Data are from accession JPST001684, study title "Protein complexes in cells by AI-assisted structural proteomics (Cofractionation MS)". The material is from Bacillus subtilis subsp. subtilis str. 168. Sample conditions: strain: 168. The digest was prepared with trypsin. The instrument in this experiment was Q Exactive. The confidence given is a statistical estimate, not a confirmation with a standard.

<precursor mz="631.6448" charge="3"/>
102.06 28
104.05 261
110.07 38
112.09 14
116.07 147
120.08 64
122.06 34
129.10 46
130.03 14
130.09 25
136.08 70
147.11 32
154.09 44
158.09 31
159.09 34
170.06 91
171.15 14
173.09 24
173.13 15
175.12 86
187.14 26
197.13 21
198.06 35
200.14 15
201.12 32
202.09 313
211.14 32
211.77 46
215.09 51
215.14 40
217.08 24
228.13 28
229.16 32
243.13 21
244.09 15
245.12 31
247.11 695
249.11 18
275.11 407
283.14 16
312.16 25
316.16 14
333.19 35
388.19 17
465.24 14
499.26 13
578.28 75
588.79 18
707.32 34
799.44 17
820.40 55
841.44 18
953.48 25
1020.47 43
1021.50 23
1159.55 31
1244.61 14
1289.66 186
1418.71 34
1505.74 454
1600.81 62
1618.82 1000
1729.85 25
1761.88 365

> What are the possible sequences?
ME[Methyl]LSEIRAELENMASR, highly likely, 90%

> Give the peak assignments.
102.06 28 immonium E
104.05 261 immonium M
110.07 38 none
112.09 14 immonium R-NH3
116.07 147 none
120.08 64 none
122.06 34 none
129.10 46 none
130.03 14 none
130.09 25 none
136.08 70 none
147.11 32 none
154.09 44 none
158.09 31 y1-NH3
159.09 34 none
170.06 91 none
171.15 14 none
173.09 24 none
173.13 15 int LS-CO
175.12 86 y1
187.14 26 none
197.13 21 none
198.06 35 none
200.14 15 none
201.12 32 int LS
202.09 313 none
211.14 32 none
211.77 46 none
215.09 51 none
215.14 40 int EI-CO
217.08 24 int SE
228.13 28 none
229.16 32 none
243.13 21 int EI
244.09 15 int EN
245.12 31 y2-NH3
247.11 695 a2
249.11 18 none
275.11 407 b2
283.14 16 none
312.16 25 none
316.16 14 y3-NH3
333.19 35 y3
388.19 17 b3
465.24 14 none
499.26 13 none
578.28 75 y5
588.79 18 y10^2
707.32 34 y6
799.44 17 none
820.40 55 y7
841.44 18 none
953.48 25 none
1020.47 43 y9
1021.50 23 none
1159.55 31 y10-NH3
1244.61 14 none
1289.66 186 y11
1418.71 34 y12
1505.74 454 y13
1600.81 62 y14-H2O
1618.82 1000 y14
1729.85 25 none
1761.88 365 y15

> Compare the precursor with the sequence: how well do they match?
m/z calculated: 631.6450. Resulting error: -0.3 ppm.

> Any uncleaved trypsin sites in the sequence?
The missed-cleavage count is 1, with no cut after R7.

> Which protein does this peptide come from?
Peptide chain release factor 2 (prfB, P28367), residues 1 to 16.

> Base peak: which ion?
The signal at m/z 1618.82 corresponds to y14, namely the last 14 residues (LSEIRAELENMASR), charge 1+.